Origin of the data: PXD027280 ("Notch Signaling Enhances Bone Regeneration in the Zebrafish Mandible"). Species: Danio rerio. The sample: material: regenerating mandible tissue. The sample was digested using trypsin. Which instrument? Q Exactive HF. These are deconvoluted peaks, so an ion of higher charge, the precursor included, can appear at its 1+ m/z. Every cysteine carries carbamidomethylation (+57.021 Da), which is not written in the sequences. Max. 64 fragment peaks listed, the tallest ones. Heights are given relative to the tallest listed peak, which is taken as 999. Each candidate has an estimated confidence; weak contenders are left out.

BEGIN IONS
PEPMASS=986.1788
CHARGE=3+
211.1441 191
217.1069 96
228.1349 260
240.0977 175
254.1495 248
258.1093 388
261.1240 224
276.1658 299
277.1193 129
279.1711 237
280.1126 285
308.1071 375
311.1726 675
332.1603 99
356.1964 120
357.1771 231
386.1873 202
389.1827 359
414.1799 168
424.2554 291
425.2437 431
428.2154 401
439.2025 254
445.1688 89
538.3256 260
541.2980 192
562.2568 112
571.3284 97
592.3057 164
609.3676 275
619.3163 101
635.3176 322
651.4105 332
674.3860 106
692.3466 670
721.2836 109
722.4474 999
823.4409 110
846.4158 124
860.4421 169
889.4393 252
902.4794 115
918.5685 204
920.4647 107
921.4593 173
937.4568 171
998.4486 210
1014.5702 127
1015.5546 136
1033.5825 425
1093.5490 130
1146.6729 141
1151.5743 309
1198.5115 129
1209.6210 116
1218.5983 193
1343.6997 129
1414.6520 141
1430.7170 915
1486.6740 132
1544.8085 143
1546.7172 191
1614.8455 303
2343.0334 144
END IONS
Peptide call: LPIVDIAPVDIGGSDQEFGIDIGPVCFL
Match probability: 0.90
Share of listed intensity explained: 31%; Bond coverage: 11 of 27; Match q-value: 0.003; Taxon: Danio rerio; Measured neutral mass: 2955.515 Da
Peak assignments: 211.1441 [b2]; 228.1349 [int. IGG]; 254.1495 [int. GPV]; 279.1711 [y2]; 414.1799 [int. GPVC]; 425.2437 [int. PIVD]; 439.2025 [y3]; 538.3256 [b5]; 635.3176 [y5]; 651.4105 [b6]; 692.3466 [y6]; 722.4474 [b7]; 918.5685 [b9]; 920.4647 [y8]; 1146.6729 [b11]